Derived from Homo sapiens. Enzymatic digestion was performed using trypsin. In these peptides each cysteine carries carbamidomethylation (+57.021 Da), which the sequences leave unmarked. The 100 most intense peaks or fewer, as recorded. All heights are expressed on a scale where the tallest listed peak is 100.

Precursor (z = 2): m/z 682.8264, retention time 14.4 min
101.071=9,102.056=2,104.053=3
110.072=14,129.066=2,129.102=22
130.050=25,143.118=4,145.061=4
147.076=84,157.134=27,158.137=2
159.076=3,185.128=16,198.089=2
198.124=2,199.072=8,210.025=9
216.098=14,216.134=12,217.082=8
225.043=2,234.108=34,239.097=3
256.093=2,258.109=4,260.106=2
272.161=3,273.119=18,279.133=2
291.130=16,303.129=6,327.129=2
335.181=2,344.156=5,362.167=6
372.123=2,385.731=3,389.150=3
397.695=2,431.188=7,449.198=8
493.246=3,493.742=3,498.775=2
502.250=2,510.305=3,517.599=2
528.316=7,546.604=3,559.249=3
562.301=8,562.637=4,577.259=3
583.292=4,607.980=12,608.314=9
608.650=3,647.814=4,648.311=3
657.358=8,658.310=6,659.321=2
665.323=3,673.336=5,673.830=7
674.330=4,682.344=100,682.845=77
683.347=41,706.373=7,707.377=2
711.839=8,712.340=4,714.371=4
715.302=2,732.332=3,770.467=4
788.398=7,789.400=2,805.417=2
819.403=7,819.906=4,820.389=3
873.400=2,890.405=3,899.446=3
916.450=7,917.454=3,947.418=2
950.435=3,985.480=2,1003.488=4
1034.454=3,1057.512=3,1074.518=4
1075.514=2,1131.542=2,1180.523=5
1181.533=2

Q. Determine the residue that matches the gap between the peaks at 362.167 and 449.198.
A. The spacing of 87.031 matches serine (S), whose residue mass is 87.032.

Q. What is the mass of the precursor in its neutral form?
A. Multiplying (m/z − 1.00728) by 2 gives a neutral mass of 1363.638 Da.

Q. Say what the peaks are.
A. 101.071 immonium Q, 102.056 immonium E, 104.053 immonium M, 129.066 y1-H2O, 130.050 y1-NH3, 145.061 internal GS, 147.076 y1, 157.134 a2, 158.137 a2 isotope, 159.076 internal SA, 185.128 b2, 198.124 internal SK-H2O, 216.098 y2-H2O, 216.134 internal SK, 217.082 y2-NH3, 234.108 y2, 258.109 internal QE, 260.106 internal MQ, 272.161 b3, 273.119 y3-H2O, 291.130 y3, 303.129 internal SAGS, 344.156 y4-H2O, 362.167 y4, 389.150 internal QEM, 431.188 y5-H2O, 449.198 y5, 493.246 b9-H2O++, 502.250 b9++, 510.305 b5-H2O, 528.316 b5, 559.249 y6-H2O, 577.259 y6, 657.358 b6, 673.830 parent-H2O++, 674.330 parent-H2O++ isotope, 788.398 b7, 789.400 b7 isotope, 916.450 b8, 917.454 b8 isotope, 985.480 b9-H2O, 1003.488 b9, 1057.512 b10-NH3, 1074.518 b10, 1075.514 b10 isotope, 1131.542 b11, 1180.523 y11, 1181.533 y11 isotope

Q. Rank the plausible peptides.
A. ALSKQEMQSAGSQ [99%]

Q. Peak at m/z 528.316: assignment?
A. The m/z 528.316 peak is b5, meaning the first 5 residues (ALSKQ), charge 1+.

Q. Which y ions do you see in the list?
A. y1, y2, y3, y4, y5, y6 and y11.

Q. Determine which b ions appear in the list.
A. b2, b3, b5, b6, b7, b8, b9, b10 and b11.

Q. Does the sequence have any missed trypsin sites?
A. 1: after K4.